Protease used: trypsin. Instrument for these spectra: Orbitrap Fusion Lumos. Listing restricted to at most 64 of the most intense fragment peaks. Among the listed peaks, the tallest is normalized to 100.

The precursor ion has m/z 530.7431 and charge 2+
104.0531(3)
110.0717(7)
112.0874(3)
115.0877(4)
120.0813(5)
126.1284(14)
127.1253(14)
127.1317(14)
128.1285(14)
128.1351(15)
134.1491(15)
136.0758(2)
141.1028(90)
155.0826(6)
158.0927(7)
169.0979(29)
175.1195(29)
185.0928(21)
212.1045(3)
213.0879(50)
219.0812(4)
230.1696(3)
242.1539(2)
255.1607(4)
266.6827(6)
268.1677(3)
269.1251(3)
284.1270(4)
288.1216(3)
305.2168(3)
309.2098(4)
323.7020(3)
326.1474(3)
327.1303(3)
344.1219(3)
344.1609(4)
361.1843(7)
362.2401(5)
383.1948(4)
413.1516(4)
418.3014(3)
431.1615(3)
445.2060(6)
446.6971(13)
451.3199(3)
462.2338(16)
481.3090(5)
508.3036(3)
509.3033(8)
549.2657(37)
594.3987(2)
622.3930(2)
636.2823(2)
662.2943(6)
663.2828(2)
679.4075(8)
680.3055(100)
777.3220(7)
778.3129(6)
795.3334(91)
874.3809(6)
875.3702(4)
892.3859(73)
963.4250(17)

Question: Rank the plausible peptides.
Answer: PAPDMSTGER
Confidence in the match: 99%
Other contenders: none

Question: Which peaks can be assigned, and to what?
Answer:
mz,ion
104.0531,imm M
112.0874,imm R-17
141.1028,a2
158.0927,y1-17
169.0979,b2
175.1195,y1
185.0928,internal PD-28
213.0879,internal PD
219.0812,internal MS
284.1270,internal APD
288.1216,internal TGE
344.1609,y3-17
361.1843,y3
431.1615,internal PDMS
445.2060,y4-17
446.6971,y8^2
462.2338,y4
549.2657,y5
662.2943,y6-18
663.2828,y6-17
680.3055,y6
777.3220,y7-18
778.3129,y7-17
795.3334,y7
874.3809,y8-18
892.3859,y8
963.4250,y9